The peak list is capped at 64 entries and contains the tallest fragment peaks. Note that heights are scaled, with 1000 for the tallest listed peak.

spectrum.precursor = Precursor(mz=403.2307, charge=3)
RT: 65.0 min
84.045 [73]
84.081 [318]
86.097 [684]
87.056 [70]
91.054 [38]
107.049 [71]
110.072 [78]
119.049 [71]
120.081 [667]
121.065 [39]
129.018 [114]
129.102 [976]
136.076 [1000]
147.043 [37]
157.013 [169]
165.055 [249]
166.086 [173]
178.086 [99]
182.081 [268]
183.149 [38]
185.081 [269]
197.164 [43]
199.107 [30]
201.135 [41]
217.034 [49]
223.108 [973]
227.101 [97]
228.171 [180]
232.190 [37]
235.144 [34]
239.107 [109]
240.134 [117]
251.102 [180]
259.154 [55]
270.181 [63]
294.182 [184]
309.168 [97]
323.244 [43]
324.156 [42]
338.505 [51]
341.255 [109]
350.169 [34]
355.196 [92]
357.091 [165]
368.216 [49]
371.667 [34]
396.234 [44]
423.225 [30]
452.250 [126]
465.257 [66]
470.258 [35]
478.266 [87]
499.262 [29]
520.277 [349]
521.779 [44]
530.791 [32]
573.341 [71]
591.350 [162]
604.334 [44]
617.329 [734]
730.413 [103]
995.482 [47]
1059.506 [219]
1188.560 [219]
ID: SYVKLPPEKF
Assignment confidence: very strong, 99%
Mods: none | Precursor mass error: +4.5 ppm | Protein: Vacuolar protein sorting-associated protein 33A (VPS33A, Q96AX1) | Residues: 259-268 | Species: Homo sapiens | Residues the ladder does not order: S1-Y2
Annotation:
136.076	Imm-Y
223.108	a2
617.329	y5
86.097	Imm-L/I
120.081	Imm-F
520.277	y4
84.081	Imm-K-NH3
294.182	y2
228.171	internal VK
251.102	b2
166.086	y1
591.350	b5
452.250	internal PPEK
341.255	internal VKL
730.413	y6
227.101	internal PE
309.168	y5++
355.196	internal PEK
478.266	b4
84.045	Imm-E-H2O
573.341	b5-H2O
324.156	internal PPE
350.169	b3
199.107	internal PE-CO
423.225	y3

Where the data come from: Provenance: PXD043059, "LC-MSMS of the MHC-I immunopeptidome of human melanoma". The sample was taken from Homo sapiens. Conditions of this sample: extract: MHC class I immunoprecipitated peptides. The peptides were not produced by a protease digestion step. The measurements were made on orbitrap.